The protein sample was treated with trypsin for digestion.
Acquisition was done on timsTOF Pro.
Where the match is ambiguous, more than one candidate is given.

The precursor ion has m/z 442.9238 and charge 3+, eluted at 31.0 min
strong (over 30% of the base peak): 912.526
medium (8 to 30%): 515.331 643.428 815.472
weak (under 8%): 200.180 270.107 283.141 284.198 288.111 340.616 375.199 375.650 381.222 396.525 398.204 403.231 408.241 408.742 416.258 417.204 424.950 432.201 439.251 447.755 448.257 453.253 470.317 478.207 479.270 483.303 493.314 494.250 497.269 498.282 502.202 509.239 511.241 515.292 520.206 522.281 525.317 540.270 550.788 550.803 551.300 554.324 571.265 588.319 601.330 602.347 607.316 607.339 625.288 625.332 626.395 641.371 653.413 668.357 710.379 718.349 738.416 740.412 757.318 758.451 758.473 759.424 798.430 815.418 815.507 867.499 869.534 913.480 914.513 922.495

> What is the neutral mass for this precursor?
Result 1325.750 Da; calc: (m/z − 1.00728) × 3.

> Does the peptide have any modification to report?
None to report.

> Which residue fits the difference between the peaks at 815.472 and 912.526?
Subtraction gives 97.054, which matches the residue mass of proline (P) (97.053).

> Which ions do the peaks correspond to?
416.258: y3 +QIR, 515.331: y4 +V, 643.428: y5 +K, 758.451: y6 +D, 815.472: y7 +G, 408.241: y7^2, 912.526: y8 +P, 522.281: y9^2 +M, 550.803: y10^2 +G, 607.339: y11^2 +I, 284.198: b3 +LIG, 626.395: y5-NH3, 447.755: y8-H2O^2, 448.257: y8-NH3^2, 551.300: b6-H2O, 398.204: b8-NH3^2, 270.107: internal-PGD, 497.269: internal-PGDKV, 625.332: internal-PGDKVQ

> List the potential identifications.
LIGMPGDKVQIR
Confidence: 0.99
Other candidates: none found

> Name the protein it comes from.
Signal peptidase I (CCNA_01629, A0A0H3C8K1), residues 114 to 125.